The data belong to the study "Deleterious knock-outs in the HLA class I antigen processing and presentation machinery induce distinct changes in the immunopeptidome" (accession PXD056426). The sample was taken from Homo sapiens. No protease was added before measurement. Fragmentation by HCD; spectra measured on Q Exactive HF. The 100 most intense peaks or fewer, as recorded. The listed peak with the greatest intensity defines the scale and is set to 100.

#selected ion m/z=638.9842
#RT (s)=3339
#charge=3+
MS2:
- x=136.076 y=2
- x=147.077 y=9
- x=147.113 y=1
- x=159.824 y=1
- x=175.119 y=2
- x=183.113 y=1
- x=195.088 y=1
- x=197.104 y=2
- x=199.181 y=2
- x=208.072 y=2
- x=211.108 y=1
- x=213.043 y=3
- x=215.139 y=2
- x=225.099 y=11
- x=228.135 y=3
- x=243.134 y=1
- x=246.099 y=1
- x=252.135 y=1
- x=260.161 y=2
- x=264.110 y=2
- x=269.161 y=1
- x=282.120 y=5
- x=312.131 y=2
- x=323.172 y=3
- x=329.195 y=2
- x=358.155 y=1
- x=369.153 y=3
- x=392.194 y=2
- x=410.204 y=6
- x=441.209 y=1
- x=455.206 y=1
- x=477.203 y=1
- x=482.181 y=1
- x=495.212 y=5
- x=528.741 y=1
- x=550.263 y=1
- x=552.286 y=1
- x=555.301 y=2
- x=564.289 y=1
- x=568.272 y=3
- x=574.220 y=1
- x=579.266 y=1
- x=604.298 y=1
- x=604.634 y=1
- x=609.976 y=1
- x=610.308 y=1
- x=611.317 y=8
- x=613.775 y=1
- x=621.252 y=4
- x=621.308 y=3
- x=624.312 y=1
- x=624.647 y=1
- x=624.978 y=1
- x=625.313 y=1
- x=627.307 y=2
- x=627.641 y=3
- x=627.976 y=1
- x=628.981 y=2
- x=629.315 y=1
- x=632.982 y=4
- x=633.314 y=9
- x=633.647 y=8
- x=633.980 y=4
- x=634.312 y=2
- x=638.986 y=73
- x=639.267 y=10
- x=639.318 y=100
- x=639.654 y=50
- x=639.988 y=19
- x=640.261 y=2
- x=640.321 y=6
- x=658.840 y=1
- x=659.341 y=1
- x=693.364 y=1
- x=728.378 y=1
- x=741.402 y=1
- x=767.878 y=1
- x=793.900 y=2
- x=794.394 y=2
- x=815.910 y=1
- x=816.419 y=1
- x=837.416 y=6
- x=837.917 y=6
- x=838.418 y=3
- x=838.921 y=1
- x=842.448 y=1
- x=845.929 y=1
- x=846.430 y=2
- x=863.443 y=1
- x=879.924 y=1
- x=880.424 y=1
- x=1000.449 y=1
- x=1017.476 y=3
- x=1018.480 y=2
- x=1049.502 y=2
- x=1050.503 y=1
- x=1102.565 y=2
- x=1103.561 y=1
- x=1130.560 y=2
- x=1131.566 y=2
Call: SHSMRYFFTSVSRPGR
ID confidence: highly likely
Mods: none | Elemental formula: C84H127N27O23S | Calculated monoisotopic mass: 1913.9319 Da | Precursor mass error: -0.6 ppm | Matched intensity: 70% | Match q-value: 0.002 | Source protein: HLA class I histocompatibility antigen, A alpha chain (HLA-A, P04439) | Position in protein: 26-41 | Residues whose order the peaks leave open: M4-R5, Y6-F7, S10-R13, P14-G15
Explained peaks: p^3 iso1 at 639.318, p^3 at 638.986, p^3 iso2 at 639.654, p^3 iso3 at 639.988, b2 at 225.099, p-17^3 at 633.314, p-17^3 iso1 at 633.647, y14-17^2 iso1 at 837.917, y14-17^2 at 837.416, p-17^3 iso2 at 633.980, p-18^3 at 632.982, y14-17^2 iso2 at 838.418, y3 at 329.195, y13-17^2 iso1 at 794.394, a2 at 197.104, y13-17^2 at 793.900, p-17^3 iso3 at 634.312, y5-17 at 555.301, b3 at 312.131, y14^2 iso1 at 846.430, imm(Y) at 136.076, y1 at 175.119, y7-17 at 741.402, y11^2 at 658.840, y15^3 iso1 at 610.308, y12-17^2 at 728.378, b10-18^2 at 613.775, y11^2 iso1 at 659.341, b7^2 at 455.206, b8^2 at 528.741, y15^3 at 609.976, y14^3 at 564.289, y8-17 at 842.448, b9^2 at 579.266, y14^2 at 845.929, y14-17^2 iso3 at 838.921